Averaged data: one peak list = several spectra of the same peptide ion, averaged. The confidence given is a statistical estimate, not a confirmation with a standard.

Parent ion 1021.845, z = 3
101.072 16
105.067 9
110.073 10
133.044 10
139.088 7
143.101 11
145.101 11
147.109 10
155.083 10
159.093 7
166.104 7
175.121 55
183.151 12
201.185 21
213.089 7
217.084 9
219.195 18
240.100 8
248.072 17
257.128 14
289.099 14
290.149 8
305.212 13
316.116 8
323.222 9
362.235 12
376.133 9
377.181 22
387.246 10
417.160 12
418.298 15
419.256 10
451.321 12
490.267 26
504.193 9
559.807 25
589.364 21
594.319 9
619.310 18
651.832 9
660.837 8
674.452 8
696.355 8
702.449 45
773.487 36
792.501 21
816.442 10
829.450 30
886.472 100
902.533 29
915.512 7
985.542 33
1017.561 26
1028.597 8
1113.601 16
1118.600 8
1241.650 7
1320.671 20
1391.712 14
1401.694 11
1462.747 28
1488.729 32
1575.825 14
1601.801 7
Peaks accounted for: [(101.072, "immonium Q"), (133.044, "immonium C(cam)"), (155.083, "internal GP"), (175.121, "y1"), (217.084, "internal DT"), (248.072, "internal SC[Carbamidomethyl]"), (257.128, "internal QQ"), (289.099, "internal C[Carbamidomethyl]Q"), (290.149, "y2"), (305.212, "whole tag"), (316.116, "internal AED"), (362.235, "b1"), (376.133, "internal SC[Carbamidomethyl]Q"), (377.181, "y3"), (417.160, "internal C[Carbamidomethyl]QQ"), (419.256, "b2"), (490.267, "y4"), (504.193, "internal SC[Carbamidomethyl]QQ"), (589.364, "b4"), (619.310, "y5"), (674.452, "a5"), (702.449, "b5"), (773.487, "b6"), (829.450, "y7"), (886.472, "y8"), (902.533, "b7"), (985.542, "y9"), (1017.561, "b8"), (1113.601, "y10"), (1118.600, "b9"), (1241.650, "y11"), (1320.671, "b11"), (1391.712, "b12"), (1401.694, "y12"), (1462.747, "b13"), (1488.729, "y13"), (1575.825, "b14"), (1601.801, "y14")]
ID: [iTRAQ8plex]-GGLGLAEDTSDAAISC[Carbamidomethyl]QQVGPIELSDR
Confidence: 99%
Monoisotopic mass: 3062.5133 Da
Share of listed intensity explained: 73%
Bond coverage: 23 of 26
From protein: Protein CreA (creA, P0AE91)
Position in protein: 67-93

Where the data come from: The specimen is from Escherichia coli. The technique used to fragment the peptides was HCD.